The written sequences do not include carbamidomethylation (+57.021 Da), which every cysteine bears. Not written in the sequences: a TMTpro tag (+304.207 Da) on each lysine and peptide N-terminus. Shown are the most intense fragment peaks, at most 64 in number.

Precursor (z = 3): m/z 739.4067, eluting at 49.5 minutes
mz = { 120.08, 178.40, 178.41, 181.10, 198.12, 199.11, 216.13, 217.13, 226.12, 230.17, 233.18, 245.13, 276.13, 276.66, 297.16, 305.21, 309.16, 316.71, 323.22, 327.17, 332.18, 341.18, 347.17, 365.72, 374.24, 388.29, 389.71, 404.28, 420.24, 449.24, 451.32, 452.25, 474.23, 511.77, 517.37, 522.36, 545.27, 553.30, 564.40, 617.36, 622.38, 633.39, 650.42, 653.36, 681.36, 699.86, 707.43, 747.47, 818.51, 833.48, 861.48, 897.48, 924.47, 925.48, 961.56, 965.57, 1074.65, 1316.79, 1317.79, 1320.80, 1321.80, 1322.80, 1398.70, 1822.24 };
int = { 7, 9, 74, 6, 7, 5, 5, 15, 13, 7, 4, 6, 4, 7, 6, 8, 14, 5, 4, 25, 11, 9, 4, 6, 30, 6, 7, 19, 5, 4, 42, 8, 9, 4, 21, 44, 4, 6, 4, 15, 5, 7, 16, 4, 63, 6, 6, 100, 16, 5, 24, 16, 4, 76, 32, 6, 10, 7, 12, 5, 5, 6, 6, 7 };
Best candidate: M(ox)TQPFPTQFAPQAK
Match probability: 99%
PTMs: oxidation on M1
Formula: C89[13C]14H160N20[15N]4O27S
Cleavages seen: 10 of 13
Protein match: Isoform 4 of Protein PRRC2C (PRRC2C, Q9Y520-4)
Position in protein: 2720-2733
Taxon: Homo sapiens
Assigned peaks:
m/z 120.08: immonium F
m/z 181.10: int. PT-H2O
m/z 198.12: int. QP-CO
m/z 199.11: int. PT
m/z 217.13: int. PF-CO
m/z 226.12: int. QP
m/z 245.13: int. PF
m/z 276.13: int. QF
m/z 297.16: int. APQ
m/z 305.21: tag ion
m/z 309.16: int. TQP-H2O
m/z 327.17: int. TQP
m/z 347.17: int. QFA
m/z 365.72: y(4)-NH3++
m/z 374.24: y(4)++
m/z 451.32: y(1)+
m/z 452.25: b(1)+
m/z 474.23: int. TQPF
m/z 522.36: y(2)+
m/z 545.27: int. PTQFA
m/z 553.30: b(2)+
m/z 617.36: b(3)-CH4SO+
m/z 633.39: y(3)-NH3+
m/z 650.42: y(3)+
m/z 653.36: a(3)+
m/z 681.36: b(3)+
m/z 747.47: y(4)+
m/z 818.51: y(5)+
m/z 861.48: b(5)-CH4SO+
m/z 897.48: a(5)+
m/z 925.48: b(5)+
m/z 965.57: y(6)+
m/z 1398.70: b(9)+

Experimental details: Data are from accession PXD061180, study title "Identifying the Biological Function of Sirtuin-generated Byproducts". Organism(s): Homo sapiens. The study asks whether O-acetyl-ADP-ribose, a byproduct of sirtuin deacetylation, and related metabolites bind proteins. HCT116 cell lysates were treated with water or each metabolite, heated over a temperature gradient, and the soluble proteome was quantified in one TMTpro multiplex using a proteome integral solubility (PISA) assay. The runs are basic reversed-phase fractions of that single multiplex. Conditions of this sample: strain: HCT116; material: cell lysate; extract: soluble fraction after 48-58 °C heat gradient; multiplexed treatments: water control, O-acetyl-ADP-ribose, ADP-ribose, nicotinamide, NAD, AMP (1 mM each). Digest: trypsin. The instrument in this experiment was Orbitrap Fusion Lumos; ions were fragmented by HCD.